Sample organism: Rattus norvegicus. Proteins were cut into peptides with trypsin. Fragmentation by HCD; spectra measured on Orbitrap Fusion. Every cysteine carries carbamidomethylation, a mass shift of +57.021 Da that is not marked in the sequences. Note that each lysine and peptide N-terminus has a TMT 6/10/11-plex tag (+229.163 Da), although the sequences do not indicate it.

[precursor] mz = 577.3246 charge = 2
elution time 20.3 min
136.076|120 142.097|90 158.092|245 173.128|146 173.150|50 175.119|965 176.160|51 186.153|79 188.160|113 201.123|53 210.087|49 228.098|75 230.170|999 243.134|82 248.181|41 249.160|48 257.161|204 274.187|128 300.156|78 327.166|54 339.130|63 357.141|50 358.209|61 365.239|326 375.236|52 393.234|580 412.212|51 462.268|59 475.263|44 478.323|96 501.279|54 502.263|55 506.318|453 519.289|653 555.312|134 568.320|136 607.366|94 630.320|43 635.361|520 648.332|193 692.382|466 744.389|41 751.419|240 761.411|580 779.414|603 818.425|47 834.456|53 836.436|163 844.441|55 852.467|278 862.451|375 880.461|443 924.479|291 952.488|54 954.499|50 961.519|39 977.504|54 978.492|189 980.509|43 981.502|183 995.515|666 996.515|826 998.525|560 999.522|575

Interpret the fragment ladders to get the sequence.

The precursor sits at m/z 577.3246 with charge 2+, so the neutral mass is 1152.635 Da.

The y series is read from the C-terminus and starts from water plus a proton (19.018):
y1 175.119: +156.101 = R
y2 274.187: +99.068 = V
y3 375.236: +101.049 = T
y4 462.268: +87.032 = S
y5 519.289: +57.021 = G
y6 648.332: +129.043 = E
y7 761.411: +113.079 = L/I
Whole peptide (MH+) minus the last y ion: 392.23 = Y with the terminal +229.16

b series, reading in from the N-terminus, initial value a proton (1.007):
b1 393.234: +392.227 = Y with the terminal +229.16
b2 506.318: +113.084 = L/I
b3 635.361: +129.043 = E
b4 692.382: +57.021 = G
b5 779.414: +87.032 = S
b6 880.461: +101.047 = T
How far from the last b ion to MH+ minus water? 255.17 = possibly R + V

The peptide that matches is YLEGSTVR, with a calculated mass of 1152.634 Da. These steps cannot tell L from I.

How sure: secure
Identified fragments: immonium Y (136.076), y1-NH3 (158.092), internal-TV-CO (173.128), y1 (175.119), internal-TV (201.123), intact tag (230.170), internal-LE (243.134), y2-NH3 (257.161), y2 (274.187), internal-LEG (300.156), y3-NH3 (358.209), a1 (365.239), y3 (375.236), b1 (393.234), y4 (462.268), a2 (478.323), y5-H2O (501.279), y5-NH3 (502.263), b2 (506.318), y5 (519.289), prec-H2O++ (568.320), a3 (607.366), y6-H2O (630.320), b3 (635.361), y6 (648.332), b4 (692.382), y7-NH3 (744.389), a5 (751.419), y7 (761.411), b5 (779.414), a6 (852.467), b6-H2O (862.451), b6 (880.461), b7-H2O (961.519)